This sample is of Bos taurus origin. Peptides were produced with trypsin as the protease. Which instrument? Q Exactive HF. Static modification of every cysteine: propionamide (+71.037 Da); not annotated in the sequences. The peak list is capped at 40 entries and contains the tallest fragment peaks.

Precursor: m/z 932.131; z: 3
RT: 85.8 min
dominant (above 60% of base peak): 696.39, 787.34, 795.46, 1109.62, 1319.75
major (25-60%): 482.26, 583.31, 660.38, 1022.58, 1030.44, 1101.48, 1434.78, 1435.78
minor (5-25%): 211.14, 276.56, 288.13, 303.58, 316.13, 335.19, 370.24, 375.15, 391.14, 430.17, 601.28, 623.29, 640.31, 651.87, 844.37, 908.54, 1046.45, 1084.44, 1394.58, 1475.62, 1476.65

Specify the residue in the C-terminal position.
Lysine, symbol K.

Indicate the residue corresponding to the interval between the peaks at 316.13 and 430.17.
The match is asparagine (N): gap 114.04, residue mass 114.04.

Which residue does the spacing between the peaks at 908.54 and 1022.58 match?
Measured gap 114.04 versus residue mass 114.04: a match to asparagine (N).

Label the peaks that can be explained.
335.19 (y3 +STK) | 482.26 (y4 +F) | 583.31 (y5 +T) | 696.39 (y6 +L) | 795.46 (y7 +V) | 908.54 (y8 +L) | 1022.58 (y9 +N) | 1109.62 (y10 +S) | 1319.75 (y12 +PL) | 660.38 (y12²⁺) | 1434.78 (y13 +D) | 316.13 (b2 +WE) | 430.17 (b3 +N) | 640.31 (b5 +PL) | 787.34 (b6 +M[+15.9949]) | 844.37 (b7 +G) | 1030.44 (b8 +W) | 1101.48 (b9 +A) | 1475.62 (b13) | 651.87 (y12-NH3²⁺) | 623.29 (b5-NH3) | 1084.44 (b9-NH3) | 211.14 (int(PL)) | 375.15 (int(STAD)) | 391.14 (int(M[+15.9949]GW)) | 601.28 (int(PLM[+15.9949]GW)) | 1435.78 (y13+i)

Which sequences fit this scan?
WENPLM[+15.9949]GWASTADPLSNLVLTFSTK
Certainty: 0.99
Other contenders: none

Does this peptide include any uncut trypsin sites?
No site was missed.